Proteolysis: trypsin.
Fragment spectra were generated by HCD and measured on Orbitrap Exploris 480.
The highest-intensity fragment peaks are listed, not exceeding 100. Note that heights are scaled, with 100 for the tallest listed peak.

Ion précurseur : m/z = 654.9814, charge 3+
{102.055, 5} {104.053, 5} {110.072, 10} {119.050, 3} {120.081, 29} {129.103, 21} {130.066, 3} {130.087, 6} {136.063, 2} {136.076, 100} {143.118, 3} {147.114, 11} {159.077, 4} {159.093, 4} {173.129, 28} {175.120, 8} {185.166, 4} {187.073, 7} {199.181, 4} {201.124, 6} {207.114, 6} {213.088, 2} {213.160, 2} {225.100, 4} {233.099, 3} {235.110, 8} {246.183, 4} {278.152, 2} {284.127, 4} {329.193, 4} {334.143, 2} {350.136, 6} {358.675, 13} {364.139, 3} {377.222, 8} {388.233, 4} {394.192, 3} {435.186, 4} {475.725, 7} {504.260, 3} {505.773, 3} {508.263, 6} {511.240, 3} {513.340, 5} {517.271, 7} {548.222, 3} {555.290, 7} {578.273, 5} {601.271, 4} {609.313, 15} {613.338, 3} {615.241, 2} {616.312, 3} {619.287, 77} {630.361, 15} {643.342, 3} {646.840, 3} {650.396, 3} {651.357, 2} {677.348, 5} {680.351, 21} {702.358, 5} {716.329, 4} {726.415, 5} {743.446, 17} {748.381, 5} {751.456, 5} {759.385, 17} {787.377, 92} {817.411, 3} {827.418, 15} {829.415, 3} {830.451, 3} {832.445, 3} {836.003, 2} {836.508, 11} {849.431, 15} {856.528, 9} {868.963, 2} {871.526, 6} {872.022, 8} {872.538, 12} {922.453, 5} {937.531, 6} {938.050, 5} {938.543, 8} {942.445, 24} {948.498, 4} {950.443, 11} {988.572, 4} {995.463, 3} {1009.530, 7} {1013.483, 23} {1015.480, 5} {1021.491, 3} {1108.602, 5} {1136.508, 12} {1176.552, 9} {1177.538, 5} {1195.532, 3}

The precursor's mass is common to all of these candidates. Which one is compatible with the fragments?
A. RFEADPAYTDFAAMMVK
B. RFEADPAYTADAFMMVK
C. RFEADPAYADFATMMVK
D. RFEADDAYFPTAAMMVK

Option C. b and y ions that find a matching peak: 14 for A, 14 for B, 20 for C and 6 for D.

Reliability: 99%
Marked peaks:
imm. Y 136.076
b7 787.377
b5 619.287
imm. F 120.081
y8 942.445
y9 1013.483
y1-H2O 129.103
y6 680.351
a7 759.385
y7 827.418
y5 609.313
b6²⁺ 358.675
b10 1136.508
b8 950.443
y1 147.114
y10 1176.552
internal-AY 235.110
y3 377.222
b8²⁺ 475.725
y4 508.263
y1-NH3 130.087
internal-YAD 350.136
internal-AY-CO 207.114
imm. E 102.055
a8 922.453
imm. M 104.053
internal-ADP 284.127
b5-H2O 601.271
y2 246.183
b7²⁺ 394.192
y9-H2O 995.463
b9²⁺ 511.240
b4 504.260
internal-TMM 364.139
b9 1021.491
internal-DP 213.088
internal-ADF 334.143
Probable co-eluting peptide: DAVAKLQPGEVLLLENVR (3+), giving y1 175.120, b2 187.073, y3 388.233, y5 630.361, b7 726.415, y6 743.446, y7 856.528, b10 1009.530, b11 1108.602